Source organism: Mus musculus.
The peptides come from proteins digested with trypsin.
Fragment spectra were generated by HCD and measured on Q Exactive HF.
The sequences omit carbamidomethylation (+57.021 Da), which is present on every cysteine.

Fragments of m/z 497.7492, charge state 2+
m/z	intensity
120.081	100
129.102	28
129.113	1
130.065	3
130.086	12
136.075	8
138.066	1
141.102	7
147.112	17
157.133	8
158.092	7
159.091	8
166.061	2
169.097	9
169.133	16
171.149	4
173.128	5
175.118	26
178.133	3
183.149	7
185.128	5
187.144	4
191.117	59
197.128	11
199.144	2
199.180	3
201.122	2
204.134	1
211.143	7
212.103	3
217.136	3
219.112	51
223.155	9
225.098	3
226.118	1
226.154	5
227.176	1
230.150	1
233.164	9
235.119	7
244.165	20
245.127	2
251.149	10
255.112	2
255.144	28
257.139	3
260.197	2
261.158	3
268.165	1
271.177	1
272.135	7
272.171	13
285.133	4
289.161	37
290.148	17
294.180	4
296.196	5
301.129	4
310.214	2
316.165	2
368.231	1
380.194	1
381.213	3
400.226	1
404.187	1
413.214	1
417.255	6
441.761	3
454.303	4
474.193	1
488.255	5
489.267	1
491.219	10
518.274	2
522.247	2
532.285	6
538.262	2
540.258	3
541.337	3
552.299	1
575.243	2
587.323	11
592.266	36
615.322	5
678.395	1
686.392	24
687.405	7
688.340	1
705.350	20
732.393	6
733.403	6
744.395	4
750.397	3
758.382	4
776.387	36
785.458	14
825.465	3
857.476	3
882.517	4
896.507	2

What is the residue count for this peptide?
The peptide has 9 residues.

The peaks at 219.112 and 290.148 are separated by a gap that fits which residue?
It works out to 71.036, which fits alanine (A) (residue mass 71.037).

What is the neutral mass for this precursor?
993.484 Da = 2 × (m/z − 1.00728).

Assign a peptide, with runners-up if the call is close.
- AFALTSDNR | 0.99

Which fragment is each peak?
120.081: imm. F; 191.117: a2; 219.112: b2; 289.161: y2; 592.266: y5; 776.387: y7; 175.118: y1; 705.350: y6; 290.148: b3; 491.219: y4; 157.133: int. AL-CO; 158.092: y1-NH3; 272.135: b3-H2O; 185.128: int. AL; 758.382: y7-H2O; 575.243: y5-NH3; 404.187: y3; 474.193: y4-NH3; 129.113: imm. R

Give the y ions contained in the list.
y1, y2, y3, y4, y5, y6 and y7.

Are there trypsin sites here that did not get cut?
Missed sites: 0.